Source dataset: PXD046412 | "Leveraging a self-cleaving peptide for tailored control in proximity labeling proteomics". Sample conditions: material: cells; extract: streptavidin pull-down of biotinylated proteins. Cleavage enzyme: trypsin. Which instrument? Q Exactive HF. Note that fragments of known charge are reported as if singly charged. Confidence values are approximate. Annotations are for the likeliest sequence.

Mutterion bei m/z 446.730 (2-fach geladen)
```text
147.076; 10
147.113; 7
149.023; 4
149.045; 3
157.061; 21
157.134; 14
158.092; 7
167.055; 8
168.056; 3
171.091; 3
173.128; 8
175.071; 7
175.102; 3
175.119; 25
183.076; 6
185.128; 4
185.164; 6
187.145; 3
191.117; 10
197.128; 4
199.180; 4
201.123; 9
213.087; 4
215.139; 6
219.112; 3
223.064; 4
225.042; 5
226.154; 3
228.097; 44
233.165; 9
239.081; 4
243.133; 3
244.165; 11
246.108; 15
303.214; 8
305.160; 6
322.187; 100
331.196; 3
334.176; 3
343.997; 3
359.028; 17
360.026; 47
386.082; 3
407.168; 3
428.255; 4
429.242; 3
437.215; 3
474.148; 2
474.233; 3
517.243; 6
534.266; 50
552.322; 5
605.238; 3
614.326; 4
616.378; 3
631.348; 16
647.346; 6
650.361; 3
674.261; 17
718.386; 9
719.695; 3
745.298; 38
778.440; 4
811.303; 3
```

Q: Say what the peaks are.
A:
175.119	y1 +R
322.187	y2 +F
437.215	y3 +D
534.266	y4 +P
647.346	y5 +I
718.386	y6 +A
175.071	b2 +SS
246.108	b3 +A
158.092	y1-NH3
305.160	y2-NH3
517.243	y4-NH3
157.061	b2-H2O
228.097	b3-H2O
147.076	a2
157.134	internal-AI-CO
185.128	internal-AI
213.087	internal-PD

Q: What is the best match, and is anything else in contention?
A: SSAIPDFR
Confidence: 0.99
Other possibilities: -